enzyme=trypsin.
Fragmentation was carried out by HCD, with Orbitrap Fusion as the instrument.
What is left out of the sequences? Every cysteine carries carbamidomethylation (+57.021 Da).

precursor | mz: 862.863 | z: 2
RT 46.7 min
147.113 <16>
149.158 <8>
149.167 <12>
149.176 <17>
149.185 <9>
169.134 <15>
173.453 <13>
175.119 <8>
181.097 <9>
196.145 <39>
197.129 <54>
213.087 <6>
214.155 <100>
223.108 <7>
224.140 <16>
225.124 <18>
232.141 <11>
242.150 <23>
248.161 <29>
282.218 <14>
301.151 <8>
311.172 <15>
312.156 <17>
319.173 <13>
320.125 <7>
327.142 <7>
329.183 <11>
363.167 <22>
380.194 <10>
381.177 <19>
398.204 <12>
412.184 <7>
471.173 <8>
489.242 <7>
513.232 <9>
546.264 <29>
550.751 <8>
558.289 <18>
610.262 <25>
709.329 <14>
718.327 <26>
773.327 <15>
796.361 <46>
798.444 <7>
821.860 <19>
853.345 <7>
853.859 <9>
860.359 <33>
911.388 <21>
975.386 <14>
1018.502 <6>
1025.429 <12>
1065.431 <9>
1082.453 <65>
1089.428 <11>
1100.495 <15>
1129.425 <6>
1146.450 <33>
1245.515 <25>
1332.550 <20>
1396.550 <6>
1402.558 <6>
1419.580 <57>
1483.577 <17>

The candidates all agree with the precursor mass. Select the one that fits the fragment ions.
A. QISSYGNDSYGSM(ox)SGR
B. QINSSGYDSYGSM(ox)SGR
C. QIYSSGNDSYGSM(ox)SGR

The answer is QISSYGNDSYGSM(ox)SGR, option A. Count the b and y ions that match: 13 for A, 9 for B and 11 for C.

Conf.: 99%
Annotated peaks: 175.119 (y1), 214.155 (a2), 224.140 (b2-18), 225.124 (b2-17), 232.141 (y2), 242.150 (b2), 311.172 (b3-18), 312.156 (b3-17), 319.173 (y3), 329.183 (b3), 398.204 (b4-18), 489.242 (y5-64), 546.264 (y6-64), 610.262 (y6), 709.329 (y7-64), 773.327 (y7), 796.361 (y8-64), 853.859 (prec-18^2), 860.359 (y8), 911.388 (y9-64), 975.386 (y9), 1025.429 (y10-64), 1082.453 (y11-64), 1089.428 (y10), 1129.425 (y11-17), 1146.450 (y11), 1245.515 (y12-64), 1332.550 (y13-64), 1396.550 (y13), 1419.580 (y14-64), 1483.577 (y14)